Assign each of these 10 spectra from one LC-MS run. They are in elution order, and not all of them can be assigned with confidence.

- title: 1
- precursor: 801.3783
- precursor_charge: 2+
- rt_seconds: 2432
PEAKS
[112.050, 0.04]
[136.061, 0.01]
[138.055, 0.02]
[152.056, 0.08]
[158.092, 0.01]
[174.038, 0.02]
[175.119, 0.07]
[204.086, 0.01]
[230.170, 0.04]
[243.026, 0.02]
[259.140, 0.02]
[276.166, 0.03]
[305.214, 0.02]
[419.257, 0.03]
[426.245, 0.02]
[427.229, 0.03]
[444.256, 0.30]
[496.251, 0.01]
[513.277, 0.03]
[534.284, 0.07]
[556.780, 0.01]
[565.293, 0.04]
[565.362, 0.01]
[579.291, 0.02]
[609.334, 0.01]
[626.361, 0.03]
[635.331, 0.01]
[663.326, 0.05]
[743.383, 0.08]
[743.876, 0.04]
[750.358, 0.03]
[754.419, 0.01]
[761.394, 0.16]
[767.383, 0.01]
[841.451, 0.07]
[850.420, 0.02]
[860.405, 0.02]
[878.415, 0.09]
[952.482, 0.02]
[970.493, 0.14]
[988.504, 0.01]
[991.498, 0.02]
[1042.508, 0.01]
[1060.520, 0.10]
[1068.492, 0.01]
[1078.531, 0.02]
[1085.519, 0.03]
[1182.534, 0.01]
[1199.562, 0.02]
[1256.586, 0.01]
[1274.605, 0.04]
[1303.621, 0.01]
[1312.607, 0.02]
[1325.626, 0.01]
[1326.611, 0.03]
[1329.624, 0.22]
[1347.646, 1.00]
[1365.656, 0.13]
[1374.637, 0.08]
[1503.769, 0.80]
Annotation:
- 175.12: y(1)
- 276.17: y(2)
- 444.26: y(4)
- 419.26: b(1)
- 534.28: b(2)
- 663.33: b(3)
- 750.36: b(4)
- 878.42: b(5)
- 991.50: b(6)
- 158.09: y(1)-NH3
- 259.14: y(2)-NH3
- 426.25: y(4)-H2O
- 427.23: y(4)-NH3
- 513.28: y(5)-H3PO4
- 626.36: y(6)-H3PO4
- 754.42: y(7)-H3PO4
- 841.45: y(8)-H3PO4
- 970.49: y(9)-H3PO4
- 1085.52: y(10)-H3PO4
- 860.41: b(5)-H2O
- 1060.52: b(7)-H3PO4
- 635.33: a(3)
- 850.42: a(5)
- 305.21: intact tag
Assignment: [TMTpro]-NDESQLS[Phospho]PATR (very high, 99%)

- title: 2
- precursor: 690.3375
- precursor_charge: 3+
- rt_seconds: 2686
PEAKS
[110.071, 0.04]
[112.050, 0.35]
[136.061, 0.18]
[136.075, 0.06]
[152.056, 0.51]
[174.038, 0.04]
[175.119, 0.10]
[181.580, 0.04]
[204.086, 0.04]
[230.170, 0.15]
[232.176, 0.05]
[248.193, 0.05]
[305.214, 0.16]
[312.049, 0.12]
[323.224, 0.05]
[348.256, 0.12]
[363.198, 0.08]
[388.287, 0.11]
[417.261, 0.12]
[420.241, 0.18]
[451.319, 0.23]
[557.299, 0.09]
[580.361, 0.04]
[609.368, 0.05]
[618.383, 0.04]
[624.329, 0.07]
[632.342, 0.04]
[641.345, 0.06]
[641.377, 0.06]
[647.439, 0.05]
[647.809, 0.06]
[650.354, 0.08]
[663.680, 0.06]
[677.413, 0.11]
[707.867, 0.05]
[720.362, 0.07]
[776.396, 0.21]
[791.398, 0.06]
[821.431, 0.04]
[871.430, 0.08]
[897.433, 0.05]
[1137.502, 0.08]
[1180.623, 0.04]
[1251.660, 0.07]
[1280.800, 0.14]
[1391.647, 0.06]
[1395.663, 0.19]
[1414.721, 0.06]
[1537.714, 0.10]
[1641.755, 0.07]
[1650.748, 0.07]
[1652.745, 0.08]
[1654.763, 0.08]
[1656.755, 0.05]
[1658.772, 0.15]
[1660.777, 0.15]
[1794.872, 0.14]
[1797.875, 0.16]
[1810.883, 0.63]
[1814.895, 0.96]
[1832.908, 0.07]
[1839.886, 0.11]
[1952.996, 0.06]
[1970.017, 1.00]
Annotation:
- 451.32: y(1)
- 580.36: y(2)
- 677.41: y(3)
- 417.26: y(4)^2
- 420.24: b(1)
- 557.30: b(2)
- 720.36: b(3)
- 791.40: b(4)
- 1180.62: y(7)-H3PO4
- 1251.66: y(8)-H3PO4
- 1414.72: y(9)-H3PO4
- 707.87: y(9)-H3PO4^2
- 776.40: y(10)-H3PO4^2
- 647.81: b(8)-H3PO4^2
- 110.07: H immonium
- 136.08: Y immonium
- 305.21: intact tag
Assignment: [TMTpro]-DHYAYS[Phospho]DRPEK[TMTpro] (very high, 99%)

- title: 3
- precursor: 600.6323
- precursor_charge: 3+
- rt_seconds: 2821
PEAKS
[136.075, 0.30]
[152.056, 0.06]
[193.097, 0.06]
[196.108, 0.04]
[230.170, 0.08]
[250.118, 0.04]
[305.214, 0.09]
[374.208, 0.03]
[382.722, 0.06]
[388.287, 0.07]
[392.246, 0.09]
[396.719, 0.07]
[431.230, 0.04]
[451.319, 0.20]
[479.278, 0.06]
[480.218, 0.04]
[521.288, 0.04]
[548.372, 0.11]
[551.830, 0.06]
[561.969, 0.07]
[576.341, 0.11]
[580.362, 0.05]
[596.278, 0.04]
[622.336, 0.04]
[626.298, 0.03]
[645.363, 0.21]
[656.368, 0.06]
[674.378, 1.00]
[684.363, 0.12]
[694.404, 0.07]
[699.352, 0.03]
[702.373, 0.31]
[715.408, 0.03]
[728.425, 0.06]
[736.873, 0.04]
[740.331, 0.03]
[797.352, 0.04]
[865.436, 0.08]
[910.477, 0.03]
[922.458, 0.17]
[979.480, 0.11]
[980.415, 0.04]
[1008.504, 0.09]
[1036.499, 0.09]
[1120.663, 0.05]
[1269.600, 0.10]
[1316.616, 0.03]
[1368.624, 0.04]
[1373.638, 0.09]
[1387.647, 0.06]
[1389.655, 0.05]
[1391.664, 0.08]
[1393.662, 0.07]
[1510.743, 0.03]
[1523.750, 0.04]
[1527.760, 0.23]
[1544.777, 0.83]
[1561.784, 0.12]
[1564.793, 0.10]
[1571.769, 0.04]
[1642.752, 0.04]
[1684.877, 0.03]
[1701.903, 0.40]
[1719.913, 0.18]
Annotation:
- 451.32: y(1)
- 580.36: y(2)
- 694.40: y(3)
- 910.48: y(5)
- 576.34: b(2)
- 645.36: b(3)-H3PO4
- 396.72: b(4)-H3PO4^2
- 480.22: b(5)-H2O^2
- 1008.50: b(6)-H3PO4
- 626.30: b(8)-H3PO4^2
- 305.21: intact tag
Assignment: [TMTpro]-RDS[Phospho]FSENEK[TMTpro] (high, 90%)

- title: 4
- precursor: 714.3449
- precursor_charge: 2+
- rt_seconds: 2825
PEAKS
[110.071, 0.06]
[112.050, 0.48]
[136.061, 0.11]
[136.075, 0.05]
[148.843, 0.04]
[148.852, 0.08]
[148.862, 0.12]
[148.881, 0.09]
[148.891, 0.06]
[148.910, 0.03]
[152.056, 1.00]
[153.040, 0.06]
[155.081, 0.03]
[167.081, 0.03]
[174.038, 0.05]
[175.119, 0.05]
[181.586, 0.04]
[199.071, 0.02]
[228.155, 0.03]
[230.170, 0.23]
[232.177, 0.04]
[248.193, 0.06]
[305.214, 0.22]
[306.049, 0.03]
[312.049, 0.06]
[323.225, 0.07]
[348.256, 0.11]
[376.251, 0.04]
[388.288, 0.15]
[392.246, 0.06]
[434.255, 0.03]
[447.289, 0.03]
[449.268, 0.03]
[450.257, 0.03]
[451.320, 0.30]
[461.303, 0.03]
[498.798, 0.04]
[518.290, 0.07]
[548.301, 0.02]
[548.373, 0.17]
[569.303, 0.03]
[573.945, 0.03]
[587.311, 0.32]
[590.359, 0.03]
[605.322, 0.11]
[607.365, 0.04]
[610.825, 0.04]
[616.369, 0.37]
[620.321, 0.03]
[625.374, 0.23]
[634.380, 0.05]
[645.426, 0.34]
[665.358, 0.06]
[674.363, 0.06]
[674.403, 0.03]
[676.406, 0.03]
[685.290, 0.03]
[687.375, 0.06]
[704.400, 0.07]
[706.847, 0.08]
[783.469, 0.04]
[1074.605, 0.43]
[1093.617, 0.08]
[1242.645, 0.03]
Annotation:
- 451.32: y(1)
- 548.37: y(2)
- 645.43: y(3)
- 392.25: b(1)
- 449.27: b(2)
- 518.29: b(3)-H3PO4
- 685.29: b(4)-H3PO4
- 665.36: precursor-H3PO4^2
- 305.21: intact tag
Assignment: [TMTpro]-SGS[Phospho]S[Phospho]PPK[TMTpro] (very high, 99%)

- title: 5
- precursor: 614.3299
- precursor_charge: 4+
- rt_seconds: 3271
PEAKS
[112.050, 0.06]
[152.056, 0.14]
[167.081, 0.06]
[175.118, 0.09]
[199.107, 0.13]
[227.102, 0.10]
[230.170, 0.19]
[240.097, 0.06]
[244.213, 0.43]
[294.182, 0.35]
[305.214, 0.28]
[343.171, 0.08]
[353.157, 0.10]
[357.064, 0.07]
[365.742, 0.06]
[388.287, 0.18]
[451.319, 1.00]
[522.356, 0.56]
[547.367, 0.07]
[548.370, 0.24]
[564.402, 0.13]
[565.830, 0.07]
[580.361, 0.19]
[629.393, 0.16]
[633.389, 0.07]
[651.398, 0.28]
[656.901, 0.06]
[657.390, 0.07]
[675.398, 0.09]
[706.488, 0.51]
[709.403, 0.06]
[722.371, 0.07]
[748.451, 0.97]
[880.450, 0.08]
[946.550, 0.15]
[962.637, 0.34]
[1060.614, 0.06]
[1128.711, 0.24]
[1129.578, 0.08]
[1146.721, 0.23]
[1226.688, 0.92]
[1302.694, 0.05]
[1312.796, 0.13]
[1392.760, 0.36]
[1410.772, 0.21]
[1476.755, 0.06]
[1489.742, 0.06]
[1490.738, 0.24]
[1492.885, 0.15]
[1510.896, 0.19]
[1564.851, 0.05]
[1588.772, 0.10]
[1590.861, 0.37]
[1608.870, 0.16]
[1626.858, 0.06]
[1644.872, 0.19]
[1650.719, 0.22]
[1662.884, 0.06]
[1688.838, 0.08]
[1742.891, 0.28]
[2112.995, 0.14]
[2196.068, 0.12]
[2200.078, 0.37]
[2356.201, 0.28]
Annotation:
- 451.32: y(1)
- 522.36: y(2)
- 651.40: y(3)
- 748.45: y(4)
- 946.55: y(6)
- 1060.61: b(3)
- 633.39: y(3)-H2O
- 962.64: b(3)-H3PO4
- 1226.69: b(5)-H3PO4
- 1410.77: b(7)-H3PO4
- 1490.74: b(7)-H2O
- 1588.77: b(8)-NH3
- 1608.87: b(9)-H3PO4
- 1688.84: b(9)-H2O
- 199.11: internal-PT
- 227.10: internal-PE
- 305.21: intact tag
Assignment: [TMTpro]-K[TMTpro]RS[Phospho]PS[Phospho]PSPTPEAK[TMTpro] (low, 55%) / [TMTpro]-K[TMTpro]RS[Phospho]PSPS[Phospho]PTPEAK[TMTpro] (low, 40%)

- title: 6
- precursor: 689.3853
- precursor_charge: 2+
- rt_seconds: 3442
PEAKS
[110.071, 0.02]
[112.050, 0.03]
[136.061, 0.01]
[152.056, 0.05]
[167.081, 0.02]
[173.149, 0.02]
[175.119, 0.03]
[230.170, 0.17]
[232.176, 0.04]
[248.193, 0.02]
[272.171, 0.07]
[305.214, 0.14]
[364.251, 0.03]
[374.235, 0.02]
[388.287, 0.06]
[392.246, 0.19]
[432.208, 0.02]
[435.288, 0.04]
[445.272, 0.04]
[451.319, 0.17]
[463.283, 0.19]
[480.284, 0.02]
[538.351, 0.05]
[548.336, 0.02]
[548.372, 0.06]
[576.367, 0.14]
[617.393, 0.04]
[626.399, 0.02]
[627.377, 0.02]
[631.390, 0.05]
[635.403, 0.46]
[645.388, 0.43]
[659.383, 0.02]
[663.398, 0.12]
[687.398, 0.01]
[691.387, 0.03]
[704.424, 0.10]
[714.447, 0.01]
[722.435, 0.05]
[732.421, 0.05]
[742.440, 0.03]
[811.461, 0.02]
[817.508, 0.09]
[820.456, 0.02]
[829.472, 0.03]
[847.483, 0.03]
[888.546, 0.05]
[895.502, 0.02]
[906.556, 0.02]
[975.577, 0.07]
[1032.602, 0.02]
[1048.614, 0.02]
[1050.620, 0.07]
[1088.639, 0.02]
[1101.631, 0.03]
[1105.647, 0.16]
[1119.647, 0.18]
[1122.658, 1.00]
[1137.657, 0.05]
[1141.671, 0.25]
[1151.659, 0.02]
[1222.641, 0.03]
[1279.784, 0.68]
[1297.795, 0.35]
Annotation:
- 451.32: y(1)
- 538.35: y(2)
- 635.40: y(3)
- 392.25: b(1)
- 463.28: b(2)
- 576.37: b(3)
- 617.39: y(3)-H2O
- 704.42: y(4)-H3PO4
- 817.51: y(5)-H3PO4
- 888.55: y(6)-H3PO4
- 445.27: b(2)-H2O
- 645.39: b(4)-H3PO4
- 742.44: b(5)-H3PO4
- 829.47: b(6)-H3PO4
- 364.25: a(1)
- 435.29: a(2)
- 548.37: a(3)
- 305.21: intact tag
Assignment: [TMTpro]-SALS[Phospho]PSK[TMTpro] (very high, 99%)

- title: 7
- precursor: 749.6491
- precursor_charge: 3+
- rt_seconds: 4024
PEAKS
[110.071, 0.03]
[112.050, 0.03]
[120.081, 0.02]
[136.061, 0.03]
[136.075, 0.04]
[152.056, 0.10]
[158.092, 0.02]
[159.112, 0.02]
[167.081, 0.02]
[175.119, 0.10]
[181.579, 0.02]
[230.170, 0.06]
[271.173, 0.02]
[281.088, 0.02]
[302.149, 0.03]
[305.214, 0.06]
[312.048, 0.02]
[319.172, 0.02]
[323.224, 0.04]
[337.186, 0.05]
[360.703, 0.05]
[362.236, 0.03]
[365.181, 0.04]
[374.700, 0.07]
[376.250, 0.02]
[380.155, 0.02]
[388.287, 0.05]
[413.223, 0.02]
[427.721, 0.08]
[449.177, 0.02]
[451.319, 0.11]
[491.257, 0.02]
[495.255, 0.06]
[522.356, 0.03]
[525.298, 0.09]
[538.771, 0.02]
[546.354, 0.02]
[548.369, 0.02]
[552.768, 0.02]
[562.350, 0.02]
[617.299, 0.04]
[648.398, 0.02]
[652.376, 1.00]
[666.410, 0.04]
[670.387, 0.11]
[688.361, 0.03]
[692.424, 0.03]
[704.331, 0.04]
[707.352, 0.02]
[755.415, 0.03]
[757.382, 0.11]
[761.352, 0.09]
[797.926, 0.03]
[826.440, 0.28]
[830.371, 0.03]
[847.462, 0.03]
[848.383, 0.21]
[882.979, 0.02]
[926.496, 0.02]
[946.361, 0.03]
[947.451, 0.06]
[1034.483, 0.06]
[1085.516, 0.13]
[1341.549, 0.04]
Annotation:
- 175.12: y(1)
- 319.17: y(3)
- 491.26: y(5)
- 946.36: y(10)
- 362.24: b(1)
- 525.30: b(2)
- 688.36: b(3)
- 158.09: y(1)-NH3
- 302.15: y(3)-NH3
- 617.30: y(7)-H3PO4
- 704.33: y(8)-H3PO4
- 761.35: y(9)-H3PO4
- 848.38: y(10)-H3PO4
- 947.45: y(11)-H3PO4
- 1034.48: y(12)-H3PO4
- 757.38: b(4)-H3PO4
- 136.08: Y immonium
- 305.21: intact tag
Assignment: [TMTpro]-GYYS[Phospho]PYSVSGSGS[Phospho]TAGSR (moderate, 80%) / [TMTpro]-GYYS[Phospho]PYSVSGS[Phospho]GSTAGSR (very low, 15%)

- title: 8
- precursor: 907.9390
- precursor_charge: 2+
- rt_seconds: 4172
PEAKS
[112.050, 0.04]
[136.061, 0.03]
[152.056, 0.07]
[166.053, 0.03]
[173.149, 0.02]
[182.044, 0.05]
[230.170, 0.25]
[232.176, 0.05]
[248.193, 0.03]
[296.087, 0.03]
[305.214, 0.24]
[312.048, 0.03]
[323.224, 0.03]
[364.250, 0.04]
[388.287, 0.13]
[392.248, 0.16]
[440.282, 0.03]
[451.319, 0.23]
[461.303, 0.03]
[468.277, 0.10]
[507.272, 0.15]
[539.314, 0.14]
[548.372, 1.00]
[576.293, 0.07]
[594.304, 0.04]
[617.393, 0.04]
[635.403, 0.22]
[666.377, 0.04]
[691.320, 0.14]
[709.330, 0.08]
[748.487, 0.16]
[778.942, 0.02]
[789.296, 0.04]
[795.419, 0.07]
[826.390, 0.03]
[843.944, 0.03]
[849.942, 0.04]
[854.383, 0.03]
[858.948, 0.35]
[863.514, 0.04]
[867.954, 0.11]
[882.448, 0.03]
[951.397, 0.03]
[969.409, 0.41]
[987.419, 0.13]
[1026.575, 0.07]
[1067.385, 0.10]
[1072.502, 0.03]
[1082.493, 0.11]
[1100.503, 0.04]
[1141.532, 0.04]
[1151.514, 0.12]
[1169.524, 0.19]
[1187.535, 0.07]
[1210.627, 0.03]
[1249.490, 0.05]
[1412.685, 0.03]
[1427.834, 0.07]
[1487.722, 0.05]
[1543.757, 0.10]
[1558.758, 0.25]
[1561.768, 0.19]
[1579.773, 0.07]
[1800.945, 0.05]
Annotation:
- 451.32: y(1)
- 548.37: y(2)
- 635.40: y(3)
- 748.49: y(4)
- 863.51: y(5)
- 1026.58: y(6)
- 392.25: b(1)
- 507.27: b(2)
- 789.30: b(4)
- 1067.39: b(6)
- 617.39: y(3)-H2O
- 1210.63: y(8)-H3PO4
- 576.29: b(3)-H3PO4
- 691.32: b(4)-H3PO4
- 854.38: b(5)-H3PO4
- 969.41: b(6)-H3PO4
- 1082.49: b(7)-H3PO4
- 1169.52: b(8)-H3PO4
- 1249.49: b(8)-H2O
- 364.25: a(1)
- 858.95: precursor-H3PO4^2
- 305.21: intact tag
Assignment: [TMTpro]-SDS[Phospho]DYDLSPK[TMTpro] (very high, 99%)

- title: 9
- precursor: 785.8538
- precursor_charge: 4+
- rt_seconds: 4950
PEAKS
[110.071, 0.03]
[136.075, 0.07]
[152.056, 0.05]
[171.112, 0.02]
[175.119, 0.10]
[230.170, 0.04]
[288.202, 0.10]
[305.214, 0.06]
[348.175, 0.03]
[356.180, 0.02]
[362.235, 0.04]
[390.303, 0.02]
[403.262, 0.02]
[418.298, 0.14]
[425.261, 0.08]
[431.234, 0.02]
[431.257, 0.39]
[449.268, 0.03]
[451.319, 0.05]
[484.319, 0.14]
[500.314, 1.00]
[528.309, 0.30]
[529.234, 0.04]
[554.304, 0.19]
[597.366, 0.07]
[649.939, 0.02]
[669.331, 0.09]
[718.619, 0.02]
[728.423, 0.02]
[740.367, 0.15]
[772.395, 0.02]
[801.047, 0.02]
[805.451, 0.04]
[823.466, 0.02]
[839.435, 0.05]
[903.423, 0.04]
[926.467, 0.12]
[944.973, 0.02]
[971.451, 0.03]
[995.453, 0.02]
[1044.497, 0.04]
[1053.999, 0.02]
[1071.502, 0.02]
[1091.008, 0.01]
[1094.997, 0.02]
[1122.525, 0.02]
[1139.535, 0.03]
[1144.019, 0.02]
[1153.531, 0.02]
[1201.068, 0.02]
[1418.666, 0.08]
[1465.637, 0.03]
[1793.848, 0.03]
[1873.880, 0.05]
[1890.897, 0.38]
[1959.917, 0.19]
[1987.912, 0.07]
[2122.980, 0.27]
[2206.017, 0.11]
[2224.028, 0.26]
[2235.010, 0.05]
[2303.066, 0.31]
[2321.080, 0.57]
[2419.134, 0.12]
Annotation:
- 175.12: y(1)
- 288.20: y(2)
- 425.26: y(3)
- 554.30: y(4)
- 669.33: y(5)
- 740.37: y(6)
- 839.44: y(7)
- 926.47: y(8)
- 1418.67: y(12)
- 362.24: b(1)
- 529.23: b(2)
- 431.26: b(2)-H3PO4
- 528.31: b(3)-H3PO4
- 823.47: b(6)-H3PO4
- 903.42: b(6)-H2O
- 1153.53: b(8)-H3PO4
- 2303.07: b(18)-H3PO4
- 110.07: H immonium
- 136.08: Y immonium
- 305.21: intact tag
Assignment: [TMTpro]-GS[Phospho]PPPTYS[Phospho]PSMRPTYMSVADEHLR (moderate, 70%) / [TMTpro]-GS[Phospho]PPPTY[Phospho]SPSMRPTYMSVADEHLR (very low, 15%) / [TMTpro]-GS[Phospho]PPPTYSPS[Phospho]MRPTYMSVADEHLR (very low, 10%)

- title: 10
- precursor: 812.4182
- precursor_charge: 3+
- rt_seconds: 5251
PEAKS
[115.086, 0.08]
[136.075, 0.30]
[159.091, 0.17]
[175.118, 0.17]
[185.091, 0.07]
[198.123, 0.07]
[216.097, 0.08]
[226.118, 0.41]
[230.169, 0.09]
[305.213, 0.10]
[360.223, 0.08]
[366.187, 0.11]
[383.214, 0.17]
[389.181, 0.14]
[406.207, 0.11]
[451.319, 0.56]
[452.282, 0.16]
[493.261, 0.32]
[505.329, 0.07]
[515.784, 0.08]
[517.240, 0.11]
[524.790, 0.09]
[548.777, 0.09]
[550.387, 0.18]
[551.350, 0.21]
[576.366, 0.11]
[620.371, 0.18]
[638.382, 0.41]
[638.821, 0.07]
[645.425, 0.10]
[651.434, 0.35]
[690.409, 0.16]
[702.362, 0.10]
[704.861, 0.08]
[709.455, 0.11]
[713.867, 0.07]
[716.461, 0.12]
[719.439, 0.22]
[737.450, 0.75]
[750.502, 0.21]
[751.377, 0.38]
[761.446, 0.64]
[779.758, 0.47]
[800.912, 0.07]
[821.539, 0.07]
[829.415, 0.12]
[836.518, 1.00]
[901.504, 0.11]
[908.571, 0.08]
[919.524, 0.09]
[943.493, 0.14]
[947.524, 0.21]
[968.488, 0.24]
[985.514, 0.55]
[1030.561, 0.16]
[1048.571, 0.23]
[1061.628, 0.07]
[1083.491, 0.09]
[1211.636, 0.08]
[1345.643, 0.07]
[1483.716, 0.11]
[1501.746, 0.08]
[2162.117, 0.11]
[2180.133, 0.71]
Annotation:
- 175.12: y(1)
- 1083.49: y(10)
- 452.28: b(1)
- 551.35: b(2)
- 638.38: b(3)
- 737.45: b(4)
- 836.52: b(5)
- 1061.63: b(7)
- 702.36: y(7)-H3PO4
- 985.51: y(10)-H3PO4
- 493.26: y(10)-H3PO4^2
- 638.82: y(12)-H3PO4^2
- 1501.75: y(14)-H3PO4
- 751.38: y(14)-H3PO4^2
- 800.91: y(15)-H3PO4^2
- 943.49: y(18)-H3PO4^2
- 620.37: b(3)-H2O
- 719.44: b(4)-H2O
- 709.46: a(4)
- 779.76: precursor-H3PO4^3
- 185.09: internal-PS
- 198.12: internal-PQ-CO
- 216.10: internal-SAG
- 226.12: internal-PQ
- 389.18: internal-PQY
- 517.24: internal-PQYQ
- 136.08: Y immonium
- 305.21: intact tag
Assignment: [TMTpro]-FVSVVPQYQPSVSSAGS[Phospho]RR (low, 45%) / [TMTpro]-FVSVVPQYQPSVSS[Phospho]AGSRR (very low, 25%) / [TMTpro]-FVSVVPQYQPSVS[Phospho]SAGSRR (very low, 20%)
Likely interfering peptide: [TMTpro]-TVAGGAWTYNTTSAVTVK[TMTpro], 3+, precursor 812.45. Ions: y(1) 451.32, b(2) 505.33, y(2) 550.39, b(3) 576.37, y(3) 651.43, b(5) 690.41, y(4) 750.50, b(6) 761.45, y(5) 821.54, y(6) 908.57, b(7) 947.52, b(8) 1048.57, b(9) 1211.64

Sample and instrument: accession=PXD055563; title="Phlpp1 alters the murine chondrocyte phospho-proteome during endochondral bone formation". The specimen is from Mus musculus. Sample details: material: chondrocytes; extract: phosphopeptide enriched (Fe-NTA); fraction: 01. Protease used: trypsin. Spectra were acquired on Orbitrap Fusion Lumos.